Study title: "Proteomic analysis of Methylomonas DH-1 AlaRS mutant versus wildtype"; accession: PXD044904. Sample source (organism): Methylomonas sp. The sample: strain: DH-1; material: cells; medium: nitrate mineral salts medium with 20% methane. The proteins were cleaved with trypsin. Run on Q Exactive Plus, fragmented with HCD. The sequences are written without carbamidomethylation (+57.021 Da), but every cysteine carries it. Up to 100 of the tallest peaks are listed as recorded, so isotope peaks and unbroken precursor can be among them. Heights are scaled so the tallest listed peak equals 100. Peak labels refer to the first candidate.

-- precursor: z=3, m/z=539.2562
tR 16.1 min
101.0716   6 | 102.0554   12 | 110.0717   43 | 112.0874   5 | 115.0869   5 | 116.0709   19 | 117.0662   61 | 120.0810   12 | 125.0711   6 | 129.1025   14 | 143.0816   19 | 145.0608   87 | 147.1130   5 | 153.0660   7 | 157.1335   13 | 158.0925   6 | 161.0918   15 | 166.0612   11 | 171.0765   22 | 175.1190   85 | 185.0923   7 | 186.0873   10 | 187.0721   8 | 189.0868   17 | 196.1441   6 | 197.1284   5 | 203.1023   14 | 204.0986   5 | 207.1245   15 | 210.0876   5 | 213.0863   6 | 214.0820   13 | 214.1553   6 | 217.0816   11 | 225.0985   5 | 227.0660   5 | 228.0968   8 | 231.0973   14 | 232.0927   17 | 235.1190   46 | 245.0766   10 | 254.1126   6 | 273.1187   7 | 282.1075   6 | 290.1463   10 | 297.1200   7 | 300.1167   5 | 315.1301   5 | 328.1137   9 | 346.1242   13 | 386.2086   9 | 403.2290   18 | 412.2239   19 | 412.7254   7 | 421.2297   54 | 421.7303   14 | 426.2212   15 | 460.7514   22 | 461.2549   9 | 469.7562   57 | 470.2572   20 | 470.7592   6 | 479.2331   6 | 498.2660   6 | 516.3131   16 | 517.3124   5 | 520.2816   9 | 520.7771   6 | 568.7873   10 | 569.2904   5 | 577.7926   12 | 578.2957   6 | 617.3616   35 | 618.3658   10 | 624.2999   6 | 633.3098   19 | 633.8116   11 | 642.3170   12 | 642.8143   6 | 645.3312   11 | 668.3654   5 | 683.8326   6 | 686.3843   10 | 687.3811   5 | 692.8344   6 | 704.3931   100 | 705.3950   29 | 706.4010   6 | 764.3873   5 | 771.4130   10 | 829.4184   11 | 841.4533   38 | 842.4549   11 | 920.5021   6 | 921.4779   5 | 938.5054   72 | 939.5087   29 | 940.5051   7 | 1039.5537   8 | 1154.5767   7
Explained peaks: y1 +R = 175.1190 | y2 +D = 290.1463 | y3 +I = 403.2290 | y4 +I = 516.3131 | y5 +T = 617.3616 | y6 +S = 704.3931 | y7 +H = 841.4533 | y7^2+ = 421.2297 | y8 +P = 938.5054 | y8^2+ = 469.7562 | y9 +T = 1039.5537 | y9^2+ = 520.2816 | y10 +D = 1154.5767 | y10^2+ = 577.7926 | y11^2+ +E = 642.3170 | y12^2+ +T = 692.8344 | b2 +SG = 145.0608 | b3 +S = 232.0927 | y1-NH3 = 158.0925 | y2-NH3 = 273.1187 | y6-H2O = 686.3843 | y7-H2O^2+ = 412.2239 | y8-H2O = 920.5021 | y8-NH3 = 921.4779 | y8-H2O^2+ = 460.7514 | y10-H2O^2+ = 568.7873 | y11-H2O^2+ = 633.3098 | y12-H2O^2+ = 683.8326 | b3-H2O = 214.0820 | b4-H2O = 315.1301 | a2 = 117.0662 | a3 = 204.0986 | int(ST-CO) = 161.0918 | int(ST-H2O) = 171.0765 | int(ST) = 189.0868 | int(TE-CO) = 203.1023 | int(PH-CO) = 207.1245 | int(TE-H2O) = 213.0863 | int(DT) = 217.0816 | int(HS) = 225.0985 | int(ED-H2O) = 227.0660 | int(TE) = 231.0973 | int(PH) = 235.1190 | int(ED) = 245.0766 | int(TED-H2O) = 328.1137 | int(TED) = 346.1242 | imm(E) = 102.0554 | imm(H) = 110.0717 | imm(R-NH3) = 112.0874 | y7-H2O^2+ isotope = 412.7254 | y7^2+ isotope = 421.7303 | y8-H2O^2+ isotope = 461.2549 | y8^2+ isotope = 470.2572 | y8^2+ 2nd isotope = 470.7592 | y4 isotope = 517.3124 | y10-H2O^2+ isotope = 569.2904 | y10^2+ isotope = 578.2957 | y5 isotope = 618.3658 | y11-H2O^2+ isotope = 633.8116 | y11^2+ isotope = 642.8143 | y6 isotope = 705.3950 | y6 2nd isotope = 706.4010 | y7 isotope = 842.4549 | y8 isotope = 939.5087 | y8 2nd isotope = 940.5051
Assignment: SGSTEDTPHSTIIDR, confident, 99%
Modifications: none; Monoisotopic mass: 1614.7485 Da; Share of listed intensity explained: 81%; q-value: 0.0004; Measured neutral mass: 1614.747 Da; Order not shown by the fragments: S1-G2